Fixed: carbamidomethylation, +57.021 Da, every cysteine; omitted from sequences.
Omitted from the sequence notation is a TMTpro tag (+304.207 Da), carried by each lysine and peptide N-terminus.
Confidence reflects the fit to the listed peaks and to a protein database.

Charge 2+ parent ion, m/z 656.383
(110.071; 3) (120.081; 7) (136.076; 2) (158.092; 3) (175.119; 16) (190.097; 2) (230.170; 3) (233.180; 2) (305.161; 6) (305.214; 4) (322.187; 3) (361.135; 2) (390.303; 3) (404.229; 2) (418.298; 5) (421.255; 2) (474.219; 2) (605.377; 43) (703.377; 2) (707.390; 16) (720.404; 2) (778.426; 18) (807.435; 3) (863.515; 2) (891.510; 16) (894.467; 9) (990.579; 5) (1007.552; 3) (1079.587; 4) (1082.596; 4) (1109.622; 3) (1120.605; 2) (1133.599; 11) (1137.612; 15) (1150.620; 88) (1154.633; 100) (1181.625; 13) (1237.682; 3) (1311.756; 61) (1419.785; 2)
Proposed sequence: LSSDALVFR 99%
Modified residues: only the fixed ones; Elemental formula: C53[13C]7H99N13[15N]2O17; Monoisotopic mass: 1310.7519 Da; Matched intensity: 46%; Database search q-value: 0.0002; Protein match: Ufm1-specific protease 2 (Ufsp2, Q5XIB4); Position in protein: 40-48; Precursor neutral mass: 1310.751 Da; Order taken from the database: none
Matched peaks:
immonium F	120.081
y1-NH3+	158.092
y1+	175.119
y2-NH3+	305.161
tag ion	305.214
y2+	322.187
int. SSDA	361.135
a1+	390.303
b1+	418.298
y3+	421.255
y5+	605.377
y6-NH3+	703.377
b4+	707.390
y6+	720.404
b5+	778.426
y7+	807.435
a6+	863.515
b6+	891.510
y8+	894.467
b7+	990.579
prec+	1311.756

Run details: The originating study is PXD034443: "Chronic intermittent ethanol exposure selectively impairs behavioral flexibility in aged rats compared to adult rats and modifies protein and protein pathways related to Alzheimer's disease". The sample was sourced from Rattus norvegicus. The sample: material: hippocampus; time: aged (70 weeks old at start); tmt mix: ethanol gavage and water gavage rats; fraction: 8. The proteins were cleaved with trypsin. The measurements were made on Q Exactive HF.